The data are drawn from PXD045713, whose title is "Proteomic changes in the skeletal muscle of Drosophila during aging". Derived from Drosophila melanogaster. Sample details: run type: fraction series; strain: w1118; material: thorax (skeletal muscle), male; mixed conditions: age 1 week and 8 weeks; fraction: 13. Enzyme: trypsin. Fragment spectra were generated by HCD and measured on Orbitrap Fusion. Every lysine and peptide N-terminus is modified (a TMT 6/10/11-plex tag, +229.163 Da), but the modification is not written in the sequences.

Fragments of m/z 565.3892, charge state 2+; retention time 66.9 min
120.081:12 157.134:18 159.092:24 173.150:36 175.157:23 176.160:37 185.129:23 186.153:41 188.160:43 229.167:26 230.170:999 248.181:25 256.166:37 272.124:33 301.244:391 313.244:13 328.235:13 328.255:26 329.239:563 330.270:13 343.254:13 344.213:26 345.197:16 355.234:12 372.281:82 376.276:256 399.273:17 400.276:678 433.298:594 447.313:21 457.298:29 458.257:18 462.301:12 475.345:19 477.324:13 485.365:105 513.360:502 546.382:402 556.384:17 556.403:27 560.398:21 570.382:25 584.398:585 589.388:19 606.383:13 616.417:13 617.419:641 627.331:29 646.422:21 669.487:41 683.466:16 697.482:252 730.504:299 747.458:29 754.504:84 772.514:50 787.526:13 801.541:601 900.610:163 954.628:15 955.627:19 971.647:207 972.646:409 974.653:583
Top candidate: GLIAVAK - 90%
Mods: only the fixed ones
Elemental formula: C47[13C]8H98N10[15N]2O12
Matched intensity: 50%
Bond coverage: 5 of 6
Source protein: RE19263p (Dmel\CG11396, Q9VPB6)
Taxon: Drosophila melanogaster
Annotation:
230.170 → cleaved tag
355.234 → int IAVA
372.281 → a2
376.276 → y1
400.276 → b2
447.313 → y2
485.365 → a3
513.360 → b3
546.382 → y3
556.384 → precursor-H2O²⁺
556.403 → a4
584.398 → b4
617.419 → y4
683.466 → b5
730.504 → y5
754.504 → b6